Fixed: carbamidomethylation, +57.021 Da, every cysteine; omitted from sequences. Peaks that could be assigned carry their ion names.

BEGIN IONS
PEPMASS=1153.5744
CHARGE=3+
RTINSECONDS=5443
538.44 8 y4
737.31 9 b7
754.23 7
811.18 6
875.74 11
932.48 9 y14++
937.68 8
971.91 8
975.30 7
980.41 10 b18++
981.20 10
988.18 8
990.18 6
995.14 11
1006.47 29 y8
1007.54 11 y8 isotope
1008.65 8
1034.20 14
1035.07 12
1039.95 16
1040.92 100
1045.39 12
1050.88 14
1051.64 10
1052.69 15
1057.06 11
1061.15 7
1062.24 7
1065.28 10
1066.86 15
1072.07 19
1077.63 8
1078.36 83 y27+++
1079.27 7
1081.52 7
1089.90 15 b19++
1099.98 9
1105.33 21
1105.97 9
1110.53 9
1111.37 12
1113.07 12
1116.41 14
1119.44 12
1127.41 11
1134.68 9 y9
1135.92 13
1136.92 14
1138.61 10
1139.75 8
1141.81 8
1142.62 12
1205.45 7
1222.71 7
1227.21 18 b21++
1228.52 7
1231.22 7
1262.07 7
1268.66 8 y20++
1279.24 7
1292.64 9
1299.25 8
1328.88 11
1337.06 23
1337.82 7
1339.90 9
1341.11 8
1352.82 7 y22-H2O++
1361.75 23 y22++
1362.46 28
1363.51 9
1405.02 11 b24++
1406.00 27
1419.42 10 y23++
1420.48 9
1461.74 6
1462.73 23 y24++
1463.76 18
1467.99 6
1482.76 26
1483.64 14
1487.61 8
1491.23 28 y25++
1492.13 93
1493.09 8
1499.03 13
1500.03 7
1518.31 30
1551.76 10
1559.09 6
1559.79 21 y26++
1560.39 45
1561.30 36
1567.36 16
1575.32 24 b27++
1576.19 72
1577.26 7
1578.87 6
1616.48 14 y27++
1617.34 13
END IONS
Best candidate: NIIHGSDSVESAEKEIHLW(+31.99)FKPEELIDYK
Reliability: 85%
Error: -0.8 ppm; Intensity explained: 24%; Bonds covered: 15 of 28; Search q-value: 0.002; Neutral mass: 3457.701 Da; Order not shown by the fragments: N1-I2, S8-V9, E10-E15, I16-L18, P22-E24, I26-D27, Y28-K29

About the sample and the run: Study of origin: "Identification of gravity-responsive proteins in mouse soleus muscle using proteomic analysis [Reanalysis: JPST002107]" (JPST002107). Sample source (organism): Mus musculus. Sample details: strain: C57BL/6J; material: soleus muscle; treatment: hypergravity. Peptides were generated by digestion with trypsin. The instrument was LTQ Orbitrap Elite. Fragments were measured at unit resolution, so match them within 0.5 m/z.